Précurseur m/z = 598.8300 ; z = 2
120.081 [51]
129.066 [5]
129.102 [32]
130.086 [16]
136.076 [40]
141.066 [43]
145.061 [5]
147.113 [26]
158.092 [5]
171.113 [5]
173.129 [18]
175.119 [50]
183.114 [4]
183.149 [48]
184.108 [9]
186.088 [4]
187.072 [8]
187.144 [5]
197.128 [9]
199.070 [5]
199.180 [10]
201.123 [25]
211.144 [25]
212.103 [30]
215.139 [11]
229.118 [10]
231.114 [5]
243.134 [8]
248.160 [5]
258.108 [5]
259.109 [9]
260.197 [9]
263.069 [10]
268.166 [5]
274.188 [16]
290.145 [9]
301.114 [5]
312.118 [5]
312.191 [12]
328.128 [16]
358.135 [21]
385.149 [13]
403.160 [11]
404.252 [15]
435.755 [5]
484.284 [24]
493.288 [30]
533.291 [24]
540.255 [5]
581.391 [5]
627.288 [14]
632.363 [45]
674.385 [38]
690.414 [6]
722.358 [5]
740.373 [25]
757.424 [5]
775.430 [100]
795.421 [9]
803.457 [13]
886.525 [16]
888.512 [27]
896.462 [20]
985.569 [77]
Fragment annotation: 175.119 y1; 274.188 y2; 674.385 y6; 775.430 y7; 888.512 y8; 985.569 y9; 493.288 y9²⁺; 141.066 b1; 212.103 b2; 158.092 y1-NH3; 757.424 y7-H2O; 435.755 y8-H2O²⁺; 484.284 y9-H2O²⁺; 184.108 a2; 312.191 PLT internal
Peptide call: [Carbamyl]-PAPLTGTLEVR (almost certain, 99%)
Elemental formula: C52H89N15O17
Share of listed intensity explained: 40%
Organism: Homo sapiens
Measured neutral mass: 1195.645 Da
Residues whose order the peaks leave open: G6-E9

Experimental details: Sample: Homo sapiens. Sample details: run type: fraction series; strain: HEK293; material: cells; dose: 250 µg peptide; fraction: 01. The peptides result from digestion with trypsin. Acquired with HCD fragmentation.